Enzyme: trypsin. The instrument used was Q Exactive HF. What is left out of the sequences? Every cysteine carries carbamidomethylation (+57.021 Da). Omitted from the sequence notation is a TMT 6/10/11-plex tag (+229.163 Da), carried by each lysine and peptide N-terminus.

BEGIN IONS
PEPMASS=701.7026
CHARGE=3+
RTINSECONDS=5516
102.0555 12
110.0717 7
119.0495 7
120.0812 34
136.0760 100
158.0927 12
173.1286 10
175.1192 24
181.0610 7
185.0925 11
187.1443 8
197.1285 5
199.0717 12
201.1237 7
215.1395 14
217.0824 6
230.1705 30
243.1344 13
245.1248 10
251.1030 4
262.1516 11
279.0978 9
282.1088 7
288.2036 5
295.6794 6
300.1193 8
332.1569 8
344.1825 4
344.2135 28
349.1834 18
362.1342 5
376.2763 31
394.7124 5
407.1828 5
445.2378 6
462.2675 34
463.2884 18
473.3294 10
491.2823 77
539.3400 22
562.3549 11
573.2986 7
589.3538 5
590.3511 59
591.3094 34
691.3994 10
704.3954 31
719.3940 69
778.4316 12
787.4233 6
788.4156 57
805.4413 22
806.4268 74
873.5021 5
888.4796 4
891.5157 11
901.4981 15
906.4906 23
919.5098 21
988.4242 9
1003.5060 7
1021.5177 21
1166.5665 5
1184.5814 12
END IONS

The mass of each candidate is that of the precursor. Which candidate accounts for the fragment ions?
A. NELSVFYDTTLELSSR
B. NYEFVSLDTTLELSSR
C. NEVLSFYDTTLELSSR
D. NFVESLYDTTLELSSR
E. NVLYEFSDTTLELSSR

The answer is D.

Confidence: very high, 99%
Peak assignments: 102.06 is Imm-E; 120.08 is Imm-F; 136.08 is Imm-Y; 158.09 is y1-NH3; 173.13 is internal SL-CO; 175.12 is y1; 187.14 is internal TL-CO; 197.13 is internal TL-H2O; 199.07 is internal ES-H2O; 201.12 is internal SL; 215.14 is internal TL; 217.08 is internal ES; 230.17 is cleaved tag; 243.13 is internal LE; 245.12 is y2-NH3; 251.10 is internal YD-CO; 262.15 is y2; 279.10 is internal YD; 332.16 is y3-NH3; 344.18 is internal TLE; 344.21 is b1; 349.18 is y3; 394.71 is y7-NH3^2; 445.24 is y4-NH3; 462.27 is y4; 463.29 is a2; 491.28 is b2; 562.35 is a3; 573.30 is y5-H2O; 590.35 is b3; 591.31 is y5; 691.40 is a4; 704.40 is y6; 719.39 is b4; 778.43 is a5; 788.42 is b5-H2O; 805.44 is y7; 806.43 is b5; 888.48 is y8-H2O; 891.52 is a6; 901.50 is b6-H2O; 906.49 is y8; 919.51 is b6; 1003.51 is y9-H2O; 1021.52 is y9; 1166.57 is y10-H2O; 1184.58 is y10